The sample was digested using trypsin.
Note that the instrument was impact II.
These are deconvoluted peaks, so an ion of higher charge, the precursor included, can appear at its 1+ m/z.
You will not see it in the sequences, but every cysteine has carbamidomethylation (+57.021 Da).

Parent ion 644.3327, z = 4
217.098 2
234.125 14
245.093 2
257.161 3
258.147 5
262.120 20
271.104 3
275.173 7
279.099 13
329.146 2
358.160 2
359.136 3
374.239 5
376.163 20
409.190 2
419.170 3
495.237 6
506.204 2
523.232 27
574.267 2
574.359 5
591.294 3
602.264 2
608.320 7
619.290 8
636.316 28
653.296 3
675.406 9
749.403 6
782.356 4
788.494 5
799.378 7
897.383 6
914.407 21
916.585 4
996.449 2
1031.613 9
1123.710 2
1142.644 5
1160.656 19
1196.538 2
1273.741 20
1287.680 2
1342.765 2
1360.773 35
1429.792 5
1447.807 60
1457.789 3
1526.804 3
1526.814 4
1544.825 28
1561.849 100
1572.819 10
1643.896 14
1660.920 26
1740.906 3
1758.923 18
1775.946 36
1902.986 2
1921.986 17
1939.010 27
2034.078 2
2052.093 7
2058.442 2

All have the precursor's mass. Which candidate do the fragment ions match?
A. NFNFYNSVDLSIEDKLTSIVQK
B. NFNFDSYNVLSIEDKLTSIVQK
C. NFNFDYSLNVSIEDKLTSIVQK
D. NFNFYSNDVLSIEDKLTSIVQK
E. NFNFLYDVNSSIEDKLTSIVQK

NFNFLYDVNSSIEDKLTSIVQK, candidate E.

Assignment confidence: almost certain, 99%
Assigned peaks: a2 (234.125); b2-NH3 (245.093); y2-H2O (257.161); y2-NH3 (258.147); b2 (262.120); y2 (275.173); internal-YD (279.099); internal-DVN (329.146); internal-IED (358.160); b3-NH3 (359.136); y3 (374.239); b3 (376.163); internal-FNF (409.190); a4 (495.237); b4-NH3 (506.204); b4 (523.232); y5 (574.359); a5 (608.320); b5-NH3 (619.290); b5 (636.316); y6 (675.406); b6-NH3 (782.356); y7 (788.494); b6 (799.378); b7-NH3 (897.383); b7 (914.407); y8 (916.585); b8-NH3 (996.449); y9 (1031.613); y10-H2O (1142.644); y10 (1160.656); b10-H2O (1196.538); y11 (1273.741); y12-H2O (1342.765); y12 (1360.773); y13-H2O (1429.792); y13 (1447.807); y14-NH3 (1544.825); y14 (1561.849); y15-NH3 (1643.896); y15 (1660.920); y16-NH3 (1758.923); y16 (1775.946); y17-NH3 (1921.986); y17 (1939.010); y18-H2O (2034.078); y18 (2052.093)